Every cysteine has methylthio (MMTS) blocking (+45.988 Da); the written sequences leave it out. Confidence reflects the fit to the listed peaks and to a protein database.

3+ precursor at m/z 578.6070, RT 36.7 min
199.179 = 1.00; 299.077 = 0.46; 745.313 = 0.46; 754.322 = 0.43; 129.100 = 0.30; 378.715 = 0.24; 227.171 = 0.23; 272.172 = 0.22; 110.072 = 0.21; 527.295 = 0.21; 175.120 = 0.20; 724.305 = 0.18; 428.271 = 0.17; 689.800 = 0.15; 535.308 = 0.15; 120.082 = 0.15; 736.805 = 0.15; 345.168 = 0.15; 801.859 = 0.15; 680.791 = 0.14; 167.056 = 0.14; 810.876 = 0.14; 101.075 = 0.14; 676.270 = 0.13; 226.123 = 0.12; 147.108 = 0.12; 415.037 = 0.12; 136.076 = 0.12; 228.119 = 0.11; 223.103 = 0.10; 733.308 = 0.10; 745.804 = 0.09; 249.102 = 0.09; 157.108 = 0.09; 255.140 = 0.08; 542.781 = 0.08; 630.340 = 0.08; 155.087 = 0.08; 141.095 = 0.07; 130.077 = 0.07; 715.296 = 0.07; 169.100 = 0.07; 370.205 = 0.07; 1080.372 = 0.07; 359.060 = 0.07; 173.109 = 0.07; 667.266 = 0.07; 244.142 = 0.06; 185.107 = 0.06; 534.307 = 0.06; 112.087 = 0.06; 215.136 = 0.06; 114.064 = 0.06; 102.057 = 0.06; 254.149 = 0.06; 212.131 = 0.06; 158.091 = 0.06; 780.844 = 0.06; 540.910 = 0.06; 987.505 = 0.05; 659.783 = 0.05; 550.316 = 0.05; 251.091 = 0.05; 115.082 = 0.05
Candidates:
  LIECQETDRGDRPR	0.99
Modifications: only the fixed ones; Formula: C68H116N24O25S2; Calculated monoisotopic mass: 1732.7985 Da; Mass error: +0.4 ppm; Bond coverage: 7 of 13; Order not shown by the fragments: C4-D8, R9-D11
Annotated peaks:
112.09,R-NH3 immonium
157.11,y1-H2O
158.09,y1-NH3
175.12,y1
199.18,a2
255.14,y2-NH3
272.17,y2
370.21,y6-NH3 2+
378.72,y6 2+
428.27,y3
540.91,y13 3+
680.79,y11-H2O 2+
689.80,y11 2+
745.31,y12-H2O 2+
745.80,y12-NH3 2+
754.32,y12 2+
801.86,y13-H2O 2+
810.88,y13 2+

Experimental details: Organism of origin: Solanum tuberosum. Lyophilized tuber tissue solubilized in ammonium bicarbonate/SDS, acetone precipitated, Lys-C and trypsin digested; nanoACQUITY BEH C18 nano-LC (5-35% acetonitrile, 180 min) coupled to Q Exactive, data-dependent MS/MS. Sample conditions: material: tuber tissue. The digest was prepared with trypsin. MS/MS acquired on Q Exactive.